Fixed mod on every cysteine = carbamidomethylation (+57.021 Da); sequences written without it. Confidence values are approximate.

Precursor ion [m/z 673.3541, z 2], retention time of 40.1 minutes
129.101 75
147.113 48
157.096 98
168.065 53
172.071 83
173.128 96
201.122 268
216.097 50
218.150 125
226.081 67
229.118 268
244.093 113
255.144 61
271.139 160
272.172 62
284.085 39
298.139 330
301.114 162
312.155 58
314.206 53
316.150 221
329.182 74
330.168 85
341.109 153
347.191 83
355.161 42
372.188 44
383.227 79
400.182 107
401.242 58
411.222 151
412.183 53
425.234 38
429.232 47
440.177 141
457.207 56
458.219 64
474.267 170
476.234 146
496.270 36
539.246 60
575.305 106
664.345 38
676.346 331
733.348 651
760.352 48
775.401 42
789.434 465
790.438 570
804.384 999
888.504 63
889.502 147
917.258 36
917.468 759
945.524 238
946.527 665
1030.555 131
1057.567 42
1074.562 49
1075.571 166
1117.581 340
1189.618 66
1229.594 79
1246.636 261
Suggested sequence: VESIIAGSDTTPR
How sure: 99%
Formula: C56H96N16O22
Precursor mass error: +3.8 ppm
Backbone bonds with an ion: 8 of 12
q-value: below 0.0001
Order taken from the database: G7-D9, P12-R13
Fragment annotation:
- y2, 272.17
- y4, 474.27
- y7, 733.35
- y8, 804.38
- y9, 917.47
- y10, 1030.56
- y11, 1117.58
- y12, 1246.64
- b2, 229.12
- b3, 316.15
- b4, 429.23
- y2-17, 255.14
- y12-17, 1229.59
- b3-18, 298.14
- b4-18, 411.22
- a2, 201.12
- a4, 401.24
- parent-18(2+), 664.35
- int. AGS, 216.10
- int. ESI-18, 312.16
- int. SII, 314.21
- int. IAGS, 329.18
- int. ESI, 330.17

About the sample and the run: Sample from Toxoplasma gondii ME49. Proteins were proteolysed with trypsin. Instrument = Orbitrap Eclipse.